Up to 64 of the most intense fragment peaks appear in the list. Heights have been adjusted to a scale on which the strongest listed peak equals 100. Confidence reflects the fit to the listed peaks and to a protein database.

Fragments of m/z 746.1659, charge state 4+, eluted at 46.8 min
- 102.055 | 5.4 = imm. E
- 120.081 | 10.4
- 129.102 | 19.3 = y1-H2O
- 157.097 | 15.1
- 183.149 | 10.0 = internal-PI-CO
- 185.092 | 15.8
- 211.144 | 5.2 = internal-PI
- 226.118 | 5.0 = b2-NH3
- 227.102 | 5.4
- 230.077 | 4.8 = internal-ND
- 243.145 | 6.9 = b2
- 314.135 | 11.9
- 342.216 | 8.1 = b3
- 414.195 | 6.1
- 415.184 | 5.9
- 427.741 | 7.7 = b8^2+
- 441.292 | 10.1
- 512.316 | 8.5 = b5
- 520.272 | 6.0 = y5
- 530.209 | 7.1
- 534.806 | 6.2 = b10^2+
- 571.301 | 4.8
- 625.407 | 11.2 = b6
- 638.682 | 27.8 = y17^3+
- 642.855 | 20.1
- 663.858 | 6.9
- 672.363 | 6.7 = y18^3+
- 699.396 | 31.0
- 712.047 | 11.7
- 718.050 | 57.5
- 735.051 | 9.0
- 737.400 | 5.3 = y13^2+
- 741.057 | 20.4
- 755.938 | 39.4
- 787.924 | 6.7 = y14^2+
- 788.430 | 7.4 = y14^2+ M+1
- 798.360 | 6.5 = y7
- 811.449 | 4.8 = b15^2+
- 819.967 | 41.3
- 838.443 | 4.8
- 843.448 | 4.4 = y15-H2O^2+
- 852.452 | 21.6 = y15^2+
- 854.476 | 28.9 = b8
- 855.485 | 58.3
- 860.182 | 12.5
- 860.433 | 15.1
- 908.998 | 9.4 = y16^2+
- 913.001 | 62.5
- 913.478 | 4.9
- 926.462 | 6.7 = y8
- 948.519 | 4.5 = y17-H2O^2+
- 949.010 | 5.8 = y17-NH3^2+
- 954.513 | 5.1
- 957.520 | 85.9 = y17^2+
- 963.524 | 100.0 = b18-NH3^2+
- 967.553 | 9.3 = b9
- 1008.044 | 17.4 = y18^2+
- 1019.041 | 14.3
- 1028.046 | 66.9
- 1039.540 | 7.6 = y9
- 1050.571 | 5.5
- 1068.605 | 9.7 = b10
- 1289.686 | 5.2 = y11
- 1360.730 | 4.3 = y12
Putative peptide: NKVVAINDLTPIETIAHLLKYDSTQGK
Confidence: 99%
Bond coverage: 17 of 26
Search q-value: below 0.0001
Protein: Glyceraldehyde-3-phosphate dehydrogenase (Amuc_1417, B2UKW7)
Protein's organism: Akkermansia muciniphila
Precursor neutral mass: 2980.634 Da
Residues whose order the peaks leave open: N1-K2, V4-A5, N7-D8, H17-L18, Y21-D22, S23-K27

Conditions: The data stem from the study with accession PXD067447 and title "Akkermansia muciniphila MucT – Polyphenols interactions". The sample was sourced from Akkermansia muciniphila ATCC BAA-835. Sample details: strain: MucT (ATCC BAA-835); material: cells; medium: basal medium; treatment: vehicle control; time: 21 h. Cleaved with trypsin. Instrument used: Orbitrap Exploris 480. Fragmentation used: HCD.